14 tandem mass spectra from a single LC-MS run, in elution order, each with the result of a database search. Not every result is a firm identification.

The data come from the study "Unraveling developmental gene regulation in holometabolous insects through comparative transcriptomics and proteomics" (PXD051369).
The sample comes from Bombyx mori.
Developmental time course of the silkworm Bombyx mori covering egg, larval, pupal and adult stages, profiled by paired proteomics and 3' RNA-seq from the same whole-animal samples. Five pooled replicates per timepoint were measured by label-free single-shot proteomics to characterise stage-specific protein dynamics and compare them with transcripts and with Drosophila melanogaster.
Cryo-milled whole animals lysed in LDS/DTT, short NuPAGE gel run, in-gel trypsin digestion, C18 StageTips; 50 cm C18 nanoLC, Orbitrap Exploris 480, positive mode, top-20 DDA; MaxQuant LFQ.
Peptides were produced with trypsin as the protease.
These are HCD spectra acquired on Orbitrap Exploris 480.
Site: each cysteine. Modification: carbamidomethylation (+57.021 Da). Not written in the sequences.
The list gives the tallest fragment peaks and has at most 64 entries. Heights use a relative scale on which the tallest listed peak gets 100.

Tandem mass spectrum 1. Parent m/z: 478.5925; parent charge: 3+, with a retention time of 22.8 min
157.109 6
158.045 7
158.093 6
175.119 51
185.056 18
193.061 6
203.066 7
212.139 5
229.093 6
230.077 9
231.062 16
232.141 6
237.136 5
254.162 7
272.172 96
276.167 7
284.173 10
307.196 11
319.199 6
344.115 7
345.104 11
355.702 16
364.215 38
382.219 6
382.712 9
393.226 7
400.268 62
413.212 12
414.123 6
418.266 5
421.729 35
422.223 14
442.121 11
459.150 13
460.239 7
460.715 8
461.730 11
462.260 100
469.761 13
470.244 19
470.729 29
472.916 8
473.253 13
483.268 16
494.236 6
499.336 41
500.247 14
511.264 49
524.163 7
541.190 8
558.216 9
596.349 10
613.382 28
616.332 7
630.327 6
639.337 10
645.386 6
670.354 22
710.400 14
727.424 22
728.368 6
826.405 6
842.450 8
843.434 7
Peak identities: 175.12 = y1 +R; 670.35 = y6; 462.26 = y8++ +PR; 639.34 = y12++; 382.22 = b4; 511.26 = b5 +E; 382.71 = b7++ +PR; 630.33 = b12++; 157.11 = y1-H2O; 158.09 = y1-NH3; 364.22 = b4-H2O; 494.24 = b5-NH3; 483.27 = a5; 472.92 = prec-NH3+++; 473.25 = prec-NH3+++ M+1
Suggested sequence: RGPAEPRPAPTER - 0.90
PTMs: none
Mass error: +1.5 ppm
Intensity explained: 33%
Bond coverage: 5 of 12
Protein match: Eukaryotic translation initiation factor 3 subunit A (A0A8R2APM8)
Location: 1049-1061
Observed mass: 1432.756 Da

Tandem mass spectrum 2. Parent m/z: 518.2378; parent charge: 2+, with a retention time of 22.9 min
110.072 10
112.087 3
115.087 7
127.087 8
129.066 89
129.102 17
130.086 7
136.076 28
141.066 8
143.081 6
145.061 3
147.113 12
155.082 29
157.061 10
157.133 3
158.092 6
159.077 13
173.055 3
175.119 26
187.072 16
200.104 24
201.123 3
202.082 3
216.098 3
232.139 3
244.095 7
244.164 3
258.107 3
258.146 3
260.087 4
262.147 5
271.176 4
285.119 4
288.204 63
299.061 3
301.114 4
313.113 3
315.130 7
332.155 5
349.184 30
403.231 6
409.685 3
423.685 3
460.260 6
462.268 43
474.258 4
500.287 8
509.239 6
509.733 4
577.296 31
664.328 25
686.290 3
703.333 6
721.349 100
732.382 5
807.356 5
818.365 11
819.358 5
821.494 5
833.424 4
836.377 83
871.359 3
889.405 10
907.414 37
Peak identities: 175.12 = y1 +R; 349.18 = y3 +SS; 462.27 = y4 +I; 577.30 = y5 +D; 664.33 = y6 +S; 721.35 = y7 +G; 836.38 = y8 +D; 907.41 = y9 +A; 129.07 = b2 +GA; 200.10 = b3 +A; 315.13 = b4 +D; 158.09 = y1-NH3; 332.16 = y3-NH3; 703.33 = y7-H2O; 818.37 = y8-H2O; 409.69 = y8-H2O++; 889.41 = y9-H2O; 509.24 = prec-H2O++; 115.09 = int(AA-CO); 143.08 = int(AA); 145.06 = int(GS); 159.08 = int(AD-CO); 173.06 = int(DG); 187.07 = int(AD); 201.12 = int(IS); 244.10 = int(ADG); 258.11 = int(AAD); 260.09 = int(DGS); 112.09 = Imm-R-NH3
Suggested sequence: GAADGSDISSR - 0.99
PTMs: none
Mass error: -1.8 ppm
Intensity explained: 67%
Bond coverage: 8 of 10
Protein match: Single domain-containing protein (A0A8R2AME3)
Location: 173-183
Observed mass: 1034.461 Da

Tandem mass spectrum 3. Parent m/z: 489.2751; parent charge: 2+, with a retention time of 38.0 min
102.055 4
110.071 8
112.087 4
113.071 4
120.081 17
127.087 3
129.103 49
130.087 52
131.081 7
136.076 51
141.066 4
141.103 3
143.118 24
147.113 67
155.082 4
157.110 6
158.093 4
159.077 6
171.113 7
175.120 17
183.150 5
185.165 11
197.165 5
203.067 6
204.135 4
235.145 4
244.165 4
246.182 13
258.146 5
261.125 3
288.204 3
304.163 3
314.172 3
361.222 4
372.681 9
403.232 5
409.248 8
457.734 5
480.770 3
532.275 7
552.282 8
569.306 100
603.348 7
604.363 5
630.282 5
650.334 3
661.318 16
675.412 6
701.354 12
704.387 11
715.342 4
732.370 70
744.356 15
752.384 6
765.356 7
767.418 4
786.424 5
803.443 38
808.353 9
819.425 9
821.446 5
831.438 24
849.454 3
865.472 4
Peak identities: 147.11 = y1 +K; 246.18 = y2 +V; 409.25 = y3 +Y; 821.45 = y7; 569.31 = b5; 732.37 = b6 +Y; 831.44 = b7 +V; 129.10 = y1-H2O; 130.09 = y1-NH3; 552.28 = b5-NH3; 715.34 = b6-NH3; 803.44 = a7; 203.07 = int(SD); 112.09 = Imm-R-NH3; 136.08 = Imm-Y
Suggested sequence: RPISDYVK - 0.99
PTMs: none
Mass error: +1.5 ppm
Intensity explained: 60%
Bond coverage: 4 of 7
Protein match: Uncharacterized protein (101744752, A0A8R1WGY3)
Location: 80-87
Observed mass: 976.536 Da

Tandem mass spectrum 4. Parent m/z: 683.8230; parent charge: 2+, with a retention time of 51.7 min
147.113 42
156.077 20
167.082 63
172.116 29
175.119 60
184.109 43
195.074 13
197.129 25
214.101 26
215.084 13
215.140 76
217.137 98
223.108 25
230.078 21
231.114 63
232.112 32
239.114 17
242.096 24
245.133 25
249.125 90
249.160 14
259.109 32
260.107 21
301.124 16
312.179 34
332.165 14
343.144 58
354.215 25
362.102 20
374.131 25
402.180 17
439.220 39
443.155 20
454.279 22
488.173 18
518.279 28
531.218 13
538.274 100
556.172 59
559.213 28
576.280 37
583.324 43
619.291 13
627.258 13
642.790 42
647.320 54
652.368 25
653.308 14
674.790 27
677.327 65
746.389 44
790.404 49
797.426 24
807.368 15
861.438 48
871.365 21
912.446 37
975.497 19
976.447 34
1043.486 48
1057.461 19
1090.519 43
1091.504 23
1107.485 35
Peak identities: 147.11 = y1 +K; 439.22 = y3 +YE; 576.28 = y4 +H; 677.33 = y5 +T; 790.40 = y6 +I; 975.50 = y8 +NA; 1090.52 = y9 +D; 619.29 = y10++ +F; 259.11 = b2-H2O; 374.13 = b3-H2O; 488.17 = b4-H2O; 559.21 = b5-H2O; 249.13 = a2; 402.18 = int(THY); 531.22 = int(THYE)
Suggested sequence: EFDNAITHYEK - 0.90
PTMs: none
Mass error: +8.3 ppm
Intensity explained: 24%
Bond coverage: 8 of 10
Protein match: Stress-induced-phosphoprotein 1 (HOP, Q5CCL7)
Location: 241-251
Observed mass: 1365.631 Da

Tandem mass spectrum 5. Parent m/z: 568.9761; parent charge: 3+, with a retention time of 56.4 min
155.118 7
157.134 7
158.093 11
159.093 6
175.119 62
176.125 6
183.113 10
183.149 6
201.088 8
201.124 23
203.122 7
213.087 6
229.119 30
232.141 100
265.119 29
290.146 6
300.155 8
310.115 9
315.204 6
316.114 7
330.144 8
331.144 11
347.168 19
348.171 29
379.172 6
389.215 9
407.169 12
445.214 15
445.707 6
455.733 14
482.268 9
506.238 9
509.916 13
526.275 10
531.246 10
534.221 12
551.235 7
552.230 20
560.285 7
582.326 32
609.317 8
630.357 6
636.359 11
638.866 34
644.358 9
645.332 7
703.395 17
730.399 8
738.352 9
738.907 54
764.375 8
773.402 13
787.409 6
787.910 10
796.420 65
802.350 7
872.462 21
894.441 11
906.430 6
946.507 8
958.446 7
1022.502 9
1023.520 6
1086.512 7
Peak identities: 175.12 = y1 +R; 636.36 = y5; 482.27 = y8++ +GNR; 582.33 = y10++ +SL; 638.87 = y11++ +L; 703.40 = y12++ +E; 738.91 = y13++ +A; 796.42 = y14++ +D; 229.12 = b2 +ID; 300.16 = b3 +A; 158.09 = y1-NH3; 946.51 = y8-NH3; 630.36 = y11-NH3++; 730.40 = y13-NH3++; 787.41 = y14-H2O++; 787.91 = y14-NH3++; 201.12 = a2; 201.09 = int(AE); 316.11 = int(DAE); 176.13 = y1 M+1
Suggested sequence: IDAELSLGNRPLNHR - 0.99
PTMs: none
Mass error: -0.1 ppm
Intensity explained: 43%
Bond coverage: 8 of 14
Observed mass: 1703.906 Da

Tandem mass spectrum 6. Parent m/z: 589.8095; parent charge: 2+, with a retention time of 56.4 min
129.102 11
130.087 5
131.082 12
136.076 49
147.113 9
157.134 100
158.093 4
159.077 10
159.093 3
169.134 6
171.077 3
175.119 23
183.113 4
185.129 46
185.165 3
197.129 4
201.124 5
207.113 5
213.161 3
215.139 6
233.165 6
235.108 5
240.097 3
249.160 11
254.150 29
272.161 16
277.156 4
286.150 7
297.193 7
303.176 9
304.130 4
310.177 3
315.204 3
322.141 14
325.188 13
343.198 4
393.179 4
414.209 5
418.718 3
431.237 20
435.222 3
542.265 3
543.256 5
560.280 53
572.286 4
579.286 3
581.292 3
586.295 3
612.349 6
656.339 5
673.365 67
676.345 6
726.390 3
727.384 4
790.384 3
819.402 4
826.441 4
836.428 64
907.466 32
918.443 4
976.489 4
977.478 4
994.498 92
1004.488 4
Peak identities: 175.12 = y1 +R; 303.18 = y2 +Q; 431.24 = y3 +Q; 560.28 = y4 +E; 673.37 = y5 +I; 836.43 = y6 +Y; 418.72 = y6++; 907.47 = y7 +A; 994.50 = y8 +S; 185.13 = b2 +AL; 272.16 = b3 +S; 343.20 = b4 +A; 158.09 = y1-NH3; 286.15 = y2-NH3; 414.21 = y3-NH3; 542.27 = y4-H2O; 543.26 = y4-NH3; 656.34 = y5-NH3; 819.40 = y6-NH3; 976.49 = y8-H2O; 977.48 = y8-NH3; 254.15 = b3-H2O; 325.19 = b4-H2O; 157.13 = a2; 315.20 = a4; 131.08 = int(SA-CO); 159.08 = int(SA); 183.11 = int(LS-H2O); 201.12 = int(LS); 207.11 = int(AY-CO); 235.11 = int(AY); 249.16 = int(YI-CO); 277.16 = int(YI); 304.13 = int(SAY-H2O); 322.14 = int(SAY); 435.22 = int(LSAY); 136.08 = Imm-Y
Suggested sequence: ALSAYIEQQR - 0.90
PTMs: none
Mass error: -4.0 ppm
Intensity explained: 86%
Bond coverage: 8 of 9
Observed mass: 1177.604 Da

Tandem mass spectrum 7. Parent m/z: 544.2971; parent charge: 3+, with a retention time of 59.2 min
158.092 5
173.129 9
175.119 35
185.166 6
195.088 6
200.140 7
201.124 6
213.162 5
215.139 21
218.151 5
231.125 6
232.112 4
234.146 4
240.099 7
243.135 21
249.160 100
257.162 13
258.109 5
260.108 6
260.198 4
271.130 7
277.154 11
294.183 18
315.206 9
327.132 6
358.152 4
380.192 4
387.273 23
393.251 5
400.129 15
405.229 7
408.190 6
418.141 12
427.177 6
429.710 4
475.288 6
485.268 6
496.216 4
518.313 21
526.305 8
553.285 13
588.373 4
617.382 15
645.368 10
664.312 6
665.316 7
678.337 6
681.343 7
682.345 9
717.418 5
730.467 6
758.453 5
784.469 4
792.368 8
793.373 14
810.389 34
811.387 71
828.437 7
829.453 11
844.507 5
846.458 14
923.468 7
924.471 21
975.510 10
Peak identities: 175.12 = y1 +R; 405.23 = y3 +VM; 518.31 = y4 +I; 617.38 = y5 +V; 730.47 = y6 +L; 844.51 = y7 +N; 496.22 = b4; 158.09 = y1-NH3; 240.10 = b4-NH3++
Suggested sequence: KHDDKYNLVIVMR - 0.90
PTMs: none
Mass error: +2.1 ppm
Intensity explained: 14%
Bond coverage: 7 of 12
Protein match: Signal peptidase complex subunit 2 (692906, Q2F5W0)
Location: 124-136
Observed mass: 1629.869 Da
Probable second peptide in the scan: YIEQCVFK, 2+, precursor 543.77. Ions: 277.15 = b2; 294.18 = y2; 393.25 = y3; 553.29 = y4; 681.34 = y5; 810.39 = y6; 923.47 = y7

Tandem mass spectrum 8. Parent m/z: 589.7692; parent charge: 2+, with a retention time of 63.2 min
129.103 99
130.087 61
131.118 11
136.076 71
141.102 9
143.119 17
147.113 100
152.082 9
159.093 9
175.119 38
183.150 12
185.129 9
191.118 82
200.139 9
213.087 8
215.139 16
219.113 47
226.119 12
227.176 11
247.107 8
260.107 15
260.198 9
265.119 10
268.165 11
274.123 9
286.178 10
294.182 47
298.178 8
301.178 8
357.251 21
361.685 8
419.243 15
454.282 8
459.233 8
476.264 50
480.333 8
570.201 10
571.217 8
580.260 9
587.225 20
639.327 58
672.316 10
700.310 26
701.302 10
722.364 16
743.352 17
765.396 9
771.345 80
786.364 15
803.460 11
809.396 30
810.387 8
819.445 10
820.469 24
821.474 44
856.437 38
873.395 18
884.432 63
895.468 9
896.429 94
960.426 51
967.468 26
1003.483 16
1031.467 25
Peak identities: 175.12 = y1 +R; 419.24 = y3 +PF; 476.26 = y4 +G; 639.33 = y5 +Y; 786.36 = y6 +M(+15.99); 873.40 = y7 +S; 960.43 = y8 +S; 1031.47 = y9 +A; 219.11 = b2 +FA; 459.23 = y4-NH3; 722.36 = y6-CH4SO; 809.40 = y7-CH4SO; 896.43 = y8-CH4SO; 967.47 = y9-CH4SO; 191.12 = a2; 136.08 = Imm-Y
Suggested sequence: FASSM(+15.99)YGPFR - 0.99
PTMs: oxidation on M5
Mass error: +1.0 ppm
Intensity explained: 39%
Bond coverage: 8 of 9
Observed mass: 1177.524 Da

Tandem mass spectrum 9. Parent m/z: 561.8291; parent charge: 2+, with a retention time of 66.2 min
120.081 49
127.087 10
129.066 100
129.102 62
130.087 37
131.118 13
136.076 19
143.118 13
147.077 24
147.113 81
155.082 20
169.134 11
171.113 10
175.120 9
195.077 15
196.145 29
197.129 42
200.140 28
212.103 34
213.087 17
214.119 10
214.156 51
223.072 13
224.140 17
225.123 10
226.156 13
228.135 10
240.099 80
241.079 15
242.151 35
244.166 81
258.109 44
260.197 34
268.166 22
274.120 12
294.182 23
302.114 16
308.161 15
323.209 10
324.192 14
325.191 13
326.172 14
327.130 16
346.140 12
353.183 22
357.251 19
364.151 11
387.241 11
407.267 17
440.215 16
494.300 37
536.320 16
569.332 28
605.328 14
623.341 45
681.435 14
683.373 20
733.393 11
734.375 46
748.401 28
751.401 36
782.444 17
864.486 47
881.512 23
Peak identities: 147.11 = y1 +K; 244.17 = y2 +P; 357.25 = y3 +I; 569.33 = y5 +PD; 683.37 = y6 +N; 782.44 = y7 +V; 881.51 = y8 +V; 242.15 = b2 +QI; 129.10 = y1-H2O; 130.09 = y1-NH3; 226.16 = y2-H2O; 864.49 = y8-NH3; 224.14 = b2-H2O; 225.12 = b2-NH3; 323.21 = b3-H2O; 324.19 = b3-NH3; 536.32 = b5-H2O; 748.40 = b7-H2O; 214.16 = a2; 326.17 = int(PDI); 327.13 = int(NPD); 440.22 = int(NPDI)
Suggested sequence: QIVVNPDIPK - 0.99
PTMs: none
Mass error: -0.7 ppm
Intensity explained: 39%
Bond coverage: 7 of 9
Protein match: DICER-2 (Dicer-2, D7UT11)
Location: 1628-1637
Observed mass: 1121.644 Da
Probable second peptide in the scan: EQLQESFLK, 2+, precursor 561.30. Ions: 258.11 = b2; 260.20 = y2; 407.27 = y3; 494.30 = y4; 623.34 = y5; 751.40 = y6

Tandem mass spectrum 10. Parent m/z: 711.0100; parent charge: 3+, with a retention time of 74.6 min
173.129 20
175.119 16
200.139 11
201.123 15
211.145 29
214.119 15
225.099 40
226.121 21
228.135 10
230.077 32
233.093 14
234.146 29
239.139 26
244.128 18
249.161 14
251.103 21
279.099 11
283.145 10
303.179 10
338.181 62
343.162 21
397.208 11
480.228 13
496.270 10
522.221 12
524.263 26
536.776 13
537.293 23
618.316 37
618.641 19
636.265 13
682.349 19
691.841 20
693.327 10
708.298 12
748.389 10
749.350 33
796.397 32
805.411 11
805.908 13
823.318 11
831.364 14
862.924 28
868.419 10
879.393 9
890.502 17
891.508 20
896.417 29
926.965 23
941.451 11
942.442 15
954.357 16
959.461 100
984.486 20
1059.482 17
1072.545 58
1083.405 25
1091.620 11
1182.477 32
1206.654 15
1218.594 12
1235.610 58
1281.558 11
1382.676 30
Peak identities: 234.15 = y2 +SK; 397.21 = y3 +Y; 682.35 = y5 +RE; 796.40 = y6 +N; 959.46 = y7 +Y; 480.23 = y7++; 1072.55 = y8 +I; 536.78 = y8++; 1235.61 = y9 +Y; 618.32 = y9++; 1382.68 = y10 +F; 691.84 = y10++; 748.39 = y11++ +L; 805.41 = y12++ +N; 862.92 = y13++ +D; 926.97 = y14++ +K; 984.49 = y15++ +D; 279.10 = b2 +YD; 522.22 = b4 +KD; 636.27 = b5 +N; 749.35 = b6 +L; 896.42 = b7 +F; 1059.48 = b8 +Y; 941.45 = y7-H2O; 942.44 = y7-NH3; 1218.59 = y9-NH3; 879.39 = b7-NH3; 251.10 = a2; 868.42 = a7; 200.14 = int(NL-CO); 228.14 = int(NL); 230.08 = int(DN); 244.13 = int(DK); 343.16 = int(DNL); 805.91 = y12++ M+1
Suggested sequence: YDKDNLFYIYNREYSK - 0.99
PTMs: none
Mass error: +1.1 ppm
Intensity explained: 59%
Bond coverage: 13 of 15
Observed mass: 2130.008 Da

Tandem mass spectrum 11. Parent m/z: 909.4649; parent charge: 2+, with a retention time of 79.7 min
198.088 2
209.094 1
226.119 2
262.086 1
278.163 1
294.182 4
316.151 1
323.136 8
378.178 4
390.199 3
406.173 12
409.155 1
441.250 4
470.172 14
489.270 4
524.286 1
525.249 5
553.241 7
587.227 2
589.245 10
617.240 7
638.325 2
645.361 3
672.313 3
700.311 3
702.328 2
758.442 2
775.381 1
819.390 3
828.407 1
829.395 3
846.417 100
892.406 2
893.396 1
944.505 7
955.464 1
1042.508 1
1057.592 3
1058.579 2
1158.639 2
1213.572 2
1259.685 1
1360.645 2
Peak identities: 390.20 = y3 +NEK; 489.27 = y4 +V; 645.36 = y6 +GV; 758.44 = y7 +L; 944.51 = y9 +GE; 1057.59 = y10 +L; 1158.64 = y11 +T; 1259.69 = y12 +T; 316.15 = b3 +ISD
Suggested sequence: ISDENTTLGELGVVNEK - 0.90
PTMs: none
Mass error: +5.4 ppm
Intensity explained: 11%
Bond coverage: 9 of 16
Observed mass: 1816.915 Da

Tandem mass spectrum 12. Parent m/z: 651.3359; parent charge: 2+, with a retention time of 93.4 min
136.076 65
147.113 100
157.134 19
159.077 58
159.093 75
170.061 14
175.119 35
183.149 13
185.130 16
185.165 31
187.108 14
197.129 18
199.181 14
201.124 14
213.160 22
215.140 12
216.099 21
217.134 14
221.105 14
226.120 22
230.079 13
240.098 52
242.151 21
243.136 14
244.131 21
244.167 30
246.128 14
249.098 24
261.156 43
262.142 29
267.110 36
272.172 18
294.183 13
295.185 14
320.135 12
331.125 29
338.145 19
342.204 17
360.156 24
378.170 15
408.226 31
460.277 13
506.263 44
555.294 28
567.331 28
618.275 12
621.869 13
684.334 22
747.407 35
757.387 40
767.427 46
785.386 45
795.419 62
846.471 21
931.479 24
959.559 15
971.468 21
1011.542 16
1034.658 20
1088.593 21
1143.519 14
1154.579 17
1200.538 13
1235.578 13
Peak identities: 147.11 = y1 +K; 460.28 = y4 +ALE; 931.48 = y8; 240.10 = b2-H2O
Suggested sequence: (+42.01)-SQLDNLEALEK - 0.55
Observed mass: 1300.657 Da
Probable second peptide in the scan: TGGDWTEFFNK, 2+, precursor 651.30. Ions: 159.08 = b2; 216.10 = b3; 261.16 = y2; 331.13 = b4; 408.23 = y3; 555.29 = y4; 684.33 = y5; 785.39 = y6; 971.47 = y7; 1200.54 = y10

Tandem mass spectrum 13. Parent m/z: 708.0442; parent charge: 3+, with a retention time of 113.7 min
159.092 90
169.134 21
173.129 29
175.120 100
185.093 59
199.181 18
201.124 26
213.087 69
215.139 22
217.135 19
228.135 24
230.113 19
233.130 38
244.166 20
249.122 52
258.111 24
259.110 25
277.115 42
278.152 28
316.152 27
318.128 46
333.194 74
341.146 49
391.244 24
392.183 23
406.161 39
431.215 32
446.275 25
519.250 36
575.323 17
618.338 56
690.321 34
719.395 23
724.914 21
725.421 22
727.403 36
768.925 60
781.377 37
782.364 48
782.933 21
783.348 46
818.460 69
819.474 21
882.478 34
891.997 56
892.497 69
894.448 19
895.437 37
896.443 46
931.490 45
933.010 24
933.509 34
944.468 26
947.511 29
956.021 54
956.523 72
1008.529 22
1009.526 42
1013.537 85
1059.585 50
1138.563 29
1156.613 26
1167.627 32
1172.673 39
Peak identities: 333.19 = y2 +WK; 446.28 = y3 +I; 575.32 = y4 +E; 931.49 = y7 +NEL; 1059.59 = y8 +K; 1172.67 = y9 +I; 724.91 = y11++ +YL; 882.48 = y14++ +SID; 933.01 = y15++ +T; 258.11 = b3 +GAE; 341.15 = b4-H2O; 230.11 = a3; 316.15 = int(SID); 318.13 = int(ETS); 392.18 = int(IDY); 431.22 = int(ETSI); 159.09 = Imm-W; 725.42 = y11++ M+1; 933.51 = y15++ M+1
Suggested sequence: GAETSIDYLIKNELEIWK - 0.99
PTMs: none
Mass error: +5.4 ppm
Intensity explained: 28%
Bond coverage: 9 of 17
Observed mass: 2121.111 Da

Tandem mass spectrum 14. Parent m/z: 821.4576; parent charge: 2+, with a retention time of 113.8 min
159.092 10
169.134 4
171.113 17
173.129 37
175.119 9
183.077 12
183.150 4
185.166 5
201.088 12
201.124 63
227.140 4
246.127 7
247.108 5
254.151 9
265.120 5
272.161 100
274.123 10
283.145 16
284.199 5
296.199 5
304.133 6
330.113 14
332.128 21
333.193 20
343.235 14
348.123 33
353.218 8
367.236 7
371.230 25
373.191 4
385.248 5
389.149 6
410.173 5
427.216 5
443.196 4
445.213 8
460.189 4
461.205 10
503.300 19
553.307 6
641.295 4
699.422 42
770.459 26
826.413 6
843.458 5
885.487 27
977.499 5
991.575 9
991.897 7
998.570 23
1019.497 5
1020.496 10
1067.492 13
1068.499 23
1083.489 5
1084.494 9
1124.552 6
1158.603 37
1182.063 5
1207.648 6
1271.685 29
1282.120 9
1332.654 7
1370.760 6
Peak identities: 333.19 = y2 +WK; 503.30 = y4 +GL; 699.42 = y6 +PV; 770.46 = y7 +A; 885.49 = y8 +D; 998.57 = y9 +L; 1158.60 = y10 +C; 1271.69 = y11 +L; 1370.76 = y12 +V; 201.12 = b2 +SL; 272.16 = b3 +A; 371.23 = b4 +V; 254.15 = b3-H2O; 353.22 = b4-H2O; 173.13 = a2; 343.24 = a4; 171.11 = int(AV); 246.13 = int(LC-CO); 274.12 = int(LC); 284.20 = int(LAV); 367.24 = int(PVGL); 373.19 = int(VLC); 389.15 = int(CLD); 460.19 = int(CLDA); 159.09 = Imm-W
Suggested sequence: SLAVLCLDAPVGLWK - 0.99
PTMs: only the fixed ones
Mass error: +2.8 ppm
Intensity explained: 62%
Bond coverage: 10 of 14
Protein match: Choline/carnitine acyltransferase domain-containing protein (A0A8R2ASD8)
Location: 364-378
Observed mass: 1640.901 Da